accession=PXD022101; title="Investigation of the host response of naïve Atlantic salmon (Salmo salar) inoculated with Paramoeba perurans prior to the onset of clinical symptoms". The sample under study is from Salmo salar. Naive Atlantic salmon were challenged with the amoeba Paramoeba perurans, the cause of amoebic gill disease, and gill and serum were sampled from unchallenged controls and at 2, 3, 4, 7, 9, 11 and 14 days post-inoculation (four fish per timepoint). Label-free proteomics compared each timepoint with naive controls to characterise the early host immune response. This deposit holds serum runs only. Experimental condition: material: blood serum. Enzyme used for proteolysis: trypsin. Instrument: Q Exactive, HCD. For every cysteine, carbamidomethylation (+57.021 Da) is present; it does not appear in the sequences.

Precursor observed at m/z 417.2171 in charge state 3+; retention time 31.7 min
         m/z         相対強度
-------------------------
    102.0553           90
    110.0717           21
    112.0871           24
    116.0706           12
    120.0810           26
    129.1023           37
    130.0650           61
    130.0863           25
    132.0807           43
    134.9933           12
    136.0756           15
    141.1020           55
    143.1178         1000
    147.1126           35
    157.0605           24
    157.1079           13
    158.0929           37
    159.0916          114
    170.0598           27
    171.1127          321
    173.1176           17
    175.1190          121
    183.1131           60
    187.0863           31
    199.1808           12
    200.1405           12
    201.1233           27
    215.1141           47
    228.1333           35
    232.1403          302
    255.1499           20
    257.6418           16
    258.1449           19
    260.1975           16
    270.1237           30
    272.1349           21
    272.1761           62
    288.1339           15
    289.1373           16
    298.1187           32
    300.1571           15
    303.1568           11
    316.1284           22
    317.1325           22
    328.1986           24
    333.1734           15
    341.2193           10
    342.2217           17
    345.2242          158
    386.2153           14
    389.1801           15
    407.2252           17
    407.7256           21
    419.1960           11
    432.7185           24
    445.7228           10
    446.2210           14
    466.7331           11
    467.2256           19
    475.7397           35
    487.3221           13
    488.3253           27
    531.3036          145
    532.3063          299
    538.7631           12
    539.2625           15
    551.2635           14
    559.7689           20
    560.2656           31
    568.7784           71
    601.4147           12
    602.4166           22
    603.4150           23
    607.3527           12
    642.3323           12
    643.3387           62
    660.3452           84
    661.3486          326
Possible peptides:
1. IWIGDLKPNR plus a calcium ion in place of two protons (+37.947 Da), site not determined (low, 40%)
Ions assigned: 175.1190 -> y(1), 159.0916 -> W immonium, 568.7784 -> y(9)(2+), 272.1761 -> a(2), 158.0929 -> y(1)-NH3, 475.7397 -> y(8)(2+), 560.2656 -> y(9)-NH3(2+), 432.7185 -> b(7)(2+), 112.0871 -> R-NH3 immonium, 272.1349 -> y(2)-NH3, 559.7689 -> y(9)-H2O(2+), 467.2256 -> y(8)-NH3(2+), 386.2153 -> y(3), 157.1079 -> y(1)-H2O, 419.1960 -> y(7)(2+), 466.7331 -> y(8)-H2O(2+)